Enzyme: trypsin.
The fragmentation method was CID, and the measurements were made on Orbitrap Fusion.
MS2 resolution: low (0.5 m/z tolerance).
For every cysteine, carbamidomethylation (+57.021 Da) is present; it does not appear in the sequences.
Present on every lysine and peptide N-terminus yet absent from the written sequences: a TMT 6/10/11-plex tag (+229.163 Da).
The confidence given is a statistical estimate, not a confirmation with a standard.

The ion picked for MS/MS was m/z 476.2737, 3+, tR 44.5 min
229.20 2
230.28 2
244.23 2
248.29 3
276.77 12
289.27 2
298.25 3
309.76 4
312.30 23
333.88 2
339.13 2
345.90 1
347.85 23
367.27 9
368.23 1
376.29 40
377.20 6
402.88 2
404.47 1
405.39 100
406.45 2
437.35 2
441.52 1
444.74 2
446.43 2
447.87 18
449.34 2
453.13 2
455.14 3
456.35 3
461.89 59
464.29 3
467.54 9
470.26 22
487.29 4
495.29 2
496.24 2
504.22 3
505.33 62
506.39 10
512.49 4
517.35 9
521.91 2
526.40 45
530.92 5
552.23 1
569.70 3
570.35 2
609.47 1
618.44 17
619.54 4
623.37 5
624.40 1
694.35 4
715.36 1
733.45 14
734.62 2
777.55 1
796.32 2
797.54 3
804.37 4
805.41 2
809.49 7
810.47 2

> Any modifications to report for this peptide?
Negative.

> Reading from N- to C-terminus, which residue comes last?
K (lysine).

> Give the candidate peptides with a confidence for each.
HQGAADLEK
ID confidence: firm, 99%

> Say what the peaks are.
b3++ at 276.77; y3++ at 309.76; b4++ at 312.30; b5++ at 347.85; b1 or y4++ at 367.27; y1 at 376.29; y1 iso1 at 377.20; b6++ at 405.39; b7++ at 461.89; parent-H2O+++ at 470.26; y2-H2O at 487.29; b2 at 495.29; y2 at 505.33; y2 iso1 at 506.39; b8-H2O++ at 517.35; b8++ at 526.40; y8++ at 530.92; y3 at 618.44; y3 iso1 at 619.54; b4 at 623.37; b4 iso1 at 624.40; b5 at 694.35; y4 at 733.45; y4 iso1 at 734.62; b6 at 809.49; b6 iso1 at 810.47

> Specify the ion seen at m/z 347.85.
That peak, m/z 347.85, is b5++: the first 5 residues (HQGAA), charge 2+.